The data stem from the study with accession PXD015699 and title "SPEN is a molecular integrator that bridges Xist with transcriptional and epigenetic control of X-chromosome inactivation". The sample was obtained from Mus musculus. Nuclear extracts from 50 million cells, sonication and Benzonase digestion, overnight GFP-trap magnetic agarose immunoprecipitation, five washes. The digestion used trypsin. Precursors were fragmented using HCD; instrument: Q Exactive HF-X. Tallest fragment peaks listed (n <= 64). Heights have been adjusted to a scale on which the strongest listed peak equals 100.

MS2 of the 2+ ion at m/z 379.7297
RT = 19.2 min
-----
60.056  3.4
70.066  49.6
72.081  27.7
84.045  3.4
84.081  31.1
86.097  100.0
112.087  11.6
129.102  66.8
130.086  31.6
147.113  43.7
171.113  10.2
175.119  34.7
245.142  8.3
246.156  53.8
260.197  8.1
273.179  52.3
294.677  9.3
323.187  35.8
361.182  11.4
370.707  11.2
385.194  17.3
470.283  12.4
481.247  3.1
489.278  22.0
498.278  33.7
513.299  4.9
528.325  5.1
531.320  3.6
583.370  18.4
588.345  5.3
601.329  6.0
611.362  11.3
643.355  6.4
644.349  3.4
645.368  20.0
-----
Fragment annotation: y1 at 175.12, y2 at 246.16, y3 at 361.18, y4 at 489.28, y4²⁺ at 245.14, y5 at 588.35, y5²⁺ at 294.68, y6 at 645.37, y6²⁺ at 323.19, b2 at 171.11, b5 at 513.30, imm V at 72.08, imm K-NH3 at 84.08, imm L/I at 86.10, imm R-NH3 at 112.09
Call: LGVKDAR
Est. probability: 99%
Could also be: none in contention
Modifications: none
Formula: C32H59N11O10
Error: +0.3 ppm
Explained intensity: 50%
Source protein: Polymerase delta-interacting protein 3 (Poldip3, Q8BG81)
Position in protein: 69-75
Protein's organism: Mus musculus
Neutral mass: 757.445 Da
Residues whose order the peaks leave open: none